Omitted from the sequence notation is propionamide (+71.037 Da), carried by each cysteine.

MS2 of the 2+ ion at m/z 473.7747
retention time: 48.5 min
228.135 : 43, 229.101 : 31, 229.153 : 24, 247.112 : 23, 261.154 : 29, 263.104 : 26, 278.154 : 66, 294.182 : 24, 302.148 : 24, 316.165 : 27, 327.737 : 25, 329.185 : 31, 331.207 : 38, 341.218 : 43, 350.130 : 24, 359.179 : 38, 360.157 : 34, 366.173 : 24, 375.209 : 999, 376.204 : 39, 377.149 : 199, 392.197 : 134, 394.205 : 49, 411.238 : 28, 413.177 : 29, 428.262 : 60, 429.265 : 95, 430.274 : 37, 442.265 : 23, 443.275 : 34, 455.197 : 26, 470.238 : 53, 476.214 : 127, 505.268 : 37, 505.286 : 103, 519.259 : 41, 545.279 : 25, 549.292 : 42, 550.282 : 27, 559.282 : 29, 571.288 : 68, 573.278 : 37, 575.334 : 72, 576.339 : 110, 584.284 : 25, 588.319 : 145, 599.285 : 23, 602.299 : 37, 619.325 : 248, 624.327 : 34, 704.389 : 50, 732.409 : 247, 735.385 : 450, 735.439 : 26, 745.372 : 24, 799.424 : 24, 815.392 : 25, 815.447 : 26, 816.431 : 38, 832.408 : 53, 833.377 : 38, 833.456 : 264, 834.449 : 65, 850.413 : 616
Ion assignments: 261.154 y2, 392.197 y3, 505.286 y4, 619.325 y5, 732.409 y6, 833.456 y7, 442.265 b4, 602.299 y5-NH3, 815.447 y7-H2O, 816.431 y7-NH3, 329.185 TIN internal, 341.218 INI internal
Best match: LTINIMNK (confidence 99%)
Calculated monoisotopic mass: 945.5317 Da | Intensity explained: 22% | Bond coverage: 6 of 7 | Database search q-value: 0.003 | Protein: Prolyl endopeptidase-like (PREPL, Q4J6C6) | Protein positions: 265-272

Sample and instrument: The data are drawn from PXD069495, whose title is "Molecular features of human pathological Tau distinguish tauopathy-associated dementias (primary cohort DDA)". The sample originates from Homo sapiens. Conditions of this sample: material: cerebral cortex; clinical group: chronic traumatic encephalopathy; extract: sarkosyl-insoluble fraction. Digestion was done with trypsin. The measurements were made on timsTOF Pro.